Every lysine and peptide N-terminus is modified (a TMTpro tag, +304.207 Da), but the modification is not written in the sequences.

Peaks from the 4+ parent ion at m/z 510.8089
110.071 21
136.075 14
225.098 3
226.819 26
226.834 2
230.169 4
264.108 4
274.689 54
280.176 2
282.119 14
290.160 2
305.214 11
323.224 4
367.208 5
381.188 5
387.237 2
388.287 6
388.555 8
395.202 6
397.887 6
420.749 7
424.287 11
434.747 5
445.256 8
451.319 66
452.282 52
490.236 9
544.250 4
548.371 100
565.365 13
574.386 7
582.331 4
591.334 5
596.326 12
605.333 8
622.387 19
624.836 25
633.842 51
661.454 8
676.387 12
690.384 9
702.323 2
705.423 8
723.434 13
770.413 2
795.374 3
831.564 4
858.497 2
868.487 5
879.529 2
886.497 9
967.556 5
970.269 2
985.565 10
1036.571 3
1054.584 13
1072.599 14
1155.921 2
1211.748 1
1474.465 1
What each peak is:
- 451.319: y1 +K
- 548.371: y2 +P
- 274.689: y2++
- 661.454: y3 +L
- 831.564: y5 +GI
- 452.282: b1 +F
- 565.365: b2 +L
- 622.387: b3 +G
- 723.434: b4 +T
- 886.497: b5 +Y
- 985.565: b6 +V
- 1072.599: b7 +S
- 605.333: b8++ +H
- 633.842: b9++ +G
- 690.384: b10++ +I
- 705.423: b4-H2O
- 868.487: b5-H2O
- 967.556: b6-H2O
- 1054.584: b7-H2O
- 596.326: b8-H2O++
- 624.836: b9-H2O++
- 424.287: a1
- 858.497: a5
- 225.098: internal SH
- 264.108: internal SHG-H2O
- 282.119: internal SHG
- 381.188: internal VSHG
- 395.202: internal SHGI
- 110.071: immonium H
- 136.075: immonium Y
- 305.214: whole tag
First choice: FLGTYVSHGILPK - 0.99
Mods: only the fixed ones; Formula: C85[13C]14H156N18[15N]4O23; Bond coverage: 12 of 12; Neutral mass: 2039.206 Da; Stretches of unproven order: none

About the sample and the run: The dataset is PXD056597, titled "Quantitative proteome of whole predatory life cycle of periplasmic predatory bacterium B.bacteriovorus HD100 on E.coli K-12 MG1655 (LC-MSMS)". Source organism: Bdellovibrio bacteriovorus HD100. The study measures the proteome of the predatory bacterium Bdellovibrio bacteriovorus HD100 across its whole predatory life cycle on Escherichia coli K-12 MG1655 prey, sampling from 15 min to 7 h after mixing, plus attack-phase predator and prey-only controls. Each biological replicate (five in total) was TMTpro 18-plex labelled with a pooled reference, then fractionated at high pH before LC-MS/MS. Recorded for this sample: strain: HD100 and K-12 MG1655; material: cell pellet; genotype: wild type; medium: Ca/HEPES buffer. The protein sample was treated with trypsin for digestion. The mass spectrometer was Orbitrap Fusion Lumos.